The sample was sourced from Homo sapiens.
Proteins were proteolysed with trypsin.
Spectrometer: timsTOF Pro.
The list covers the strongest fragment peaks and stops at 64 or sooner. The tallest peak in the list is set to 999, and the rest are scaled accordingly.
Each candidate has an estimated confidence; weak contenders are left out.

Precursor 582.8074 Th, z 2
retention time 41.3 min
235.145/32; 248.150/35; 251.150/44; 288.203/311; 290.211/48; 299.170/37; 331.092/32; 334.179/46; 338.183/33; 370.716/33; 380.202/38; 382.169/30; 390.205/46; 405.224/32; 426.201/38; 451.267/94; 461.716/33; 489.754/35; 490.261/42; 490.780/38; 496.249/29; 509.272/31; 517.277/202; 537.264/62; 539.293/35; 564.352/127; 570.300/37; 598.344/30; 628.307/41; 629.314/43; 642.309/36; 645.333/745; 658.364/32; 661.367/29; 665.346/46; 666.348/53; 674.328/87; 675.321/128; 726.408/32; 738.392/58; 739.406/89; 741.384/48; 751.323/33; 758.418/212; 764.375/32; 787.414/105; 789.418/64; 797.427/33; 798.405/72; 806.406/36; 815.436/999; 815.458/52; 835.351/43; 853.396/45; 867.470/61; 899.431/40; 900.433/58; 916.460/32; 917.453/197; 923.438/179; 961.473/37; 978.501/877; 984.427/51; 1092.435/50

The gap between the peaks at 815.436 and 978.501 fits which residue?
A gap of 163.065 fits tyrosine (Y), residue mass 163.063.

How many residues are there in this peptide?
A total of 10 residues.

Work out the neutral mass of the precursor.
The neutral mass is 1163.600 Da, from (m/z − 1.00728) × 2.

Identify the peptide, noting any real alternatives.
SVYGLQNDIR, probability 0.99

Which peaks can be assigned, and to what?
288.203 -> y2; 299.170 -> int. GLQ; 334.179 -> int. YGL; 489.754 -> y8(2+); 490.261 -> y8(2+) iso1; 517.277 -> y4; 539.293 -> y9(2+); 628.307 -> y5-NH3; 645.333 -> y5; 741.384 -> y6-NH3; 758.418 -> y6; 797.427 -> y7-H2O; 798.405 -> y7-NH3; 815.436 -> y7; 961.473 -> y8-NH3; 978.501 -> y8

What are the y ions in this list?
y2, y4, y5, y6, y7, y8 and y9.

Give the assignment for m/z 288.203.
m/z 288.203 is assigned as y2, that is, the last 2 residues (IR), charge 1+.

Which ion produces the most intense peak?
m/z 815.436 is due to y7, that is, the last 7 residues (GLQNDIR), charge 1+.